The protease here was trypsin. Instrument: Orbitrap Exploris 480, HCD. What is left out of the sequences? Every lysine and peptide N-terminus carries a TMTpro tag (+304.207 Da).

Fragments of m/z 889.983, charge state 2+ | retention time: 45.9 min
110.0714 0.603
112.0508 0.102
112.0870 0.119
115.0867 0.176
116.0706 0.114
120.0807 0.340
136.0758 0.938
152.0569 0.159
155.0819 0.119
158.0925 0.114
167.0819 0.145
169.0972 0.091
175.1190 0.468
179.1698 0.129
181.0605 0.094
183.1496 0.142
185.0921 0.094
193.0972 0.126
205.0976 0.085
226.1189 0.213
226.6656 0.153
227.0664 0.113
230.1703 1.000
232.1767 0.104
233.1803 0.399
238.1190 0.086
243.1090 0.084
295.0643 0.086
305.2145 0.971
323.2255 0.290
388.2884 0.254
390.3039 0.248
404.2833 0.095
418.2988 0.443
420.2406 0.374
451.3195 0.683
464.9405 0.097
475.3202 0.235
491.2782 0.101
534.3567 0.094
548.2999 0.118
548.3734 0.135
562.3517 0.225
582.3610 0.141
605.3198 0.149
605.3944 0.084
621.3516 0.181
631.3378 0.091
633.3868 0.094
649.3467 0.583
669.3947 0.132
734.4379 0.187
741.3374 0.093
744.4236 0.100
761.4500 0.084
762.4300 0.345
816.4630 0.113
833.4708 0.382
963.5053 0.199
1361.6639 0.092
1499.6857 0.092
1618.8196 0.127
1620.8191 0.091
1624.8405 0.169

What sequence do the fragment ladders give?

Since the precursor at m/z 889.983 has charge 2+, its neutral mass is 1777.951 Da.

y ladder, read from the C-terminal end, beginning with water plus a proton (19.018):
y1 451.3195: +432.3017 = K(+304.21)
y2 582.3610: +131.0415 = M
y3 669.3947: +87.0337 = S
y4 816.4630: +147.0683 = F
y 1361.6639: +545.2009 = a stretch that the mass alone does not identify
Interval from the last y ion to the full peptide (MH+): 417.29 = L/I with the terminal +304.21

The b ladder begins at 1.007 (a proton) and is read from the N-terminus:
b1 418.2988: +417.2915 = L/I with the terminal +304.21
b2 475.3202: +57.0214 = G
b3 562.3517: +87.0315 = S
b4 633.3868: +71.0351 = A
b 963.5053: +330.1185 = a stretch that the mass alone does not identify

These steps get as far as LGSA{330.1185}FSMK, leaving the gaps open. Each L may be isoleucine.

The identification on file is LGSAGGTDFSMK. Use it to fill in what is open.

330.1185 Da is GGTD, whose residues add up to 330.118.
Its calculated mass is 1777.953 Da, and the precursor gives 1777.951.

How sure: 99%
Ion assignments:
120.08,Imm-F
305.21,cleaved tag
390.30,a1
418.30,b1
451.32,y1
475.32,b2
534.36,a3
562.35,b3
582.36,y2
605.39,a4
633.39,b4
669.39,y3
816.46,y4
963.51,b8
1361.66,y11